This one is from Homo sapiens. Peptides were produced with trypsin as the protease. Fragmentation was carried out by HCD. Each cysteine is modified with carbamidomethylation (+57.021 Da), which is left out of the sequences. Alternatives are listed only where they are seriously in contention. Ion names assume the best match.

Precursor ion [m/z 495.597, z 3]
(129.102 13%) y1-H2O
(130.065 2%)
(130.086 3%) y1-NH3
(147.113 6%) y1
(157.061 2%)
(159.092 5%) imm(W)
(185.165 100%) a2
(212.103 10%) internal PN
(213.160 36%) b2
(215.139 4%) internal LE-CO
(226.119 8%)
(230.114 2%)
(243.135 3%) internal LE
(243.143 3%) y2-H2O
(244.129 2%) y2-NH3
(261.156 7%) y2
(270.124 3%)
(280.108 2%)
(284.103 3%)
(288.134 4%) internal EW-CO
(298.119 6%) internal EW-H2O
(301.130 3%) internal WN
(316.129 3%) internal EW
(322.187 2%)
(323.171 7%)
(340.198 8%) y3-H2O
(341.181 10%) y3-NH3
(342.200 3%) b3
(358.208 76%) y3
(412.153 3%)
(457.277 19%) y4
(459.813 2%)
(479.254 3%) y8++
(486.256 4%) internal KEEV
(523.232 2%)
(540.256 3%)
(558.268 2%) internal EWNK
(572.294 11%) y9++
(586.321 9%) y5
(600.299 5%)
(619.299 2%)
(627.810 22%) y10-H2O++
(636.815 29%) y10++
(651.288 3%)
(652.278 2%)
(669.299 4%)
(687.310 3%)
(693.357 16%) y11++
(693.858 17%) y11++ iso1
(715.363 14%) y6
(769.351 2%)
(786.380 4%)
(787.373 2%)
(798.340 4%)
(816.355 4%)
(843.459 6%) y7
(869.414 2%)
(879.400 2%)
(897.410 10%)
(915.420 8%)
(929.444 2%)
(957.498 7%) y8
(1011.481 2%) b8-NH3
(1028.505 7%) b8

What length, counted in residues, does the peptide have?
12 residues in total.

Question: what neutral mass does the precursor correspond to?
The calculation (m/z − 1.00728) × 3 returns 1483.769 Da.

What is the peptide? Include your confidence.
#1 VLEWNKEEVPNK (confident)

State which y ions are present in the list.
y1, y2, y3, y4, y5, y6, y7, y8, y9, y10 and y11.

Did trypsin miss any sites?
Total missed: 1 (after K6).